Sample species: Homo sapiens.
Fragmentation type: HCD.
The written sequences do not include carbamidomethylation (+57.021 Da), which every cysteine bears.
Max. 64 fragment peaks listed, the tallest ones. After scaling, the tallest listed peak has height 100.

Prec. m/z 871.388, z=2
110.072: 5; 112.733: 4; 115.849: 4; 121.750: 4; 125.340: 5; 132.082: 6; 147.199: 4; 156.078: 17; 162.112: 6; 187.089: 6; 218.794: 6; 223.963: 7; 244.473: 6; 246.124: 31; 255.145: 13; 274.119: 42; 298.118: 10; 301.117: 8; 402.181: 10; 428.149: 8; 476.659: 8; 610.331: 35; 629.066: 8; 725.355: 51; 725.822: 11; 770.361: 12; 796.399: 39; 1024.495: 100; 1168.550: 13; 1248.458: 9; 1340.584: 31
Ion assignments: immonium H 110.07 | y1 156.08 | a2 246.12 | y2 255.15 | b2 274.12 | QGD internal 301.12 | b3 402.18 | y7 610.33 | y8 725.36 | y16-H2O++ 725.82 | y9 796.40 | y11 1024.50 | y13 1168.55 | y15 1340.58
Candidates, best first:
1. SWQGDGSPMAN[+0.9840]GAGAVVH - high
Calculated mass: 1740.7526 Da | Intensity explained: 79% | Source protein: Epsin-3 (EPN3, Q9H201) | Protein positions: 258-275 | Taxon: Homo sapiens | Precursor neutral mass: 1740.761 Da